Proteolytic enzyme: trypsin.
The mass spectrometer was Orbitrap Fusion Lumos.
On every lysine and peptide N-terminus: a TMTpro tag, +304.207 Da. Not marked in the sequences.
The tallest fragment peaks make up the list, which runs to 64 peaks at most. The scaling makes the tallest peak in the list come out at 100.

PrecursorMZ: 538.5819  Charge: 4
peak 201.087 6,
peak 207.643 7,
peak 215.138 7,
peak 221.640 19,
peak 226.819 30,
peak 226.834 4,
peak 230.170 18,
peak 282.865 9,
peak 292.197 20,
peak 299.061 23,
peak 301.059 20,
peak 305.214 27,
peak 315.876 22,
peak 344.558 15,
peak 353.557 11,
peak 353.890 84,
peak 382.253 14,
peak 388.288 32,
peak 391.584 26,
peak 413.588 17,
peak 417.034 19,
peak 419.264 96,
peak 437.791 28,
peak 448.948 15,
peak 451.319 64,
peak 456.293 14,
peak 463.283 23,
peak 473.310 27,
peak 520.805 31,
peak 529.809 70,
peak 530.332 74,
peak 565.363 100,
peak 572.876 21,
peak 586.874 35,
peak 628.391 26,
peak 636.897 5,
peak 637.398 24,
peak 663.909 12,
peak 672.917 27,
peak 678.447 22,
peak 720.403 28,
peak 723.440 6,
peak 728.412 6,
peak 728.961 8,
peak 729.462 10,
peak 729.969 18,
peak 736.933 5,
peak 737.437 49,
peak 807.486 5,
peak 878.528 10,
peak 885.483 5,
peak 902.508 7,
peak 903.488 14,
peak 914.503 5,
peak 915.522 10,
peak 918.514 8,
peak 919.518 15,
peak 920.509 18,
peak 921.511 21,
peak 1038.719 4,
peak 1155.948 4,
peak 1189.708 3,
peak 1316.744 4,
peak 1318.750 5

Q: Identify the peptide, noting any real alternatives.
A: HKANLTAQ[Deamidated]INK
P(correct): 99%
Competing matches: n/a

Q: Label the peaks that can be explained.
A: 565.363: y_2, 353.890: b_4+++, 530.332: b_4++, 451.319: y_1, 737.437: b_8++, 586.874: b_5++, 437.791: b_2++, 305.214: whole tag, 473.310: b_3++, 672.917: b_7++, 628.391: b_6-H2O++, 391.584: b_5+++, 637.398: b_6++, 678.447: y_3, 315.876: b_3+++, 292.197: b_2+++, 221.640: b_1++, 448.948: b_7+++, 663.909: b_7-H2O++, 878.528: y_5, 215.138: internal LT, 201.087: internal AQ[Deamidated], 807.486: y_4

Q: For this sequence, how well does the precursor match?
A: Calculated m/z 538.5821 implies an error of -0.4 ppm.

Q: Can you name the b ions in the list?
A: b1, b2, b3, b4, b5, b6, b7 and b8.

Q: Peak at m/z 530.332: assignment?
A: Peak m/z 530.332 -> b_4++: the first 4 residues (HKAN), charge 2+.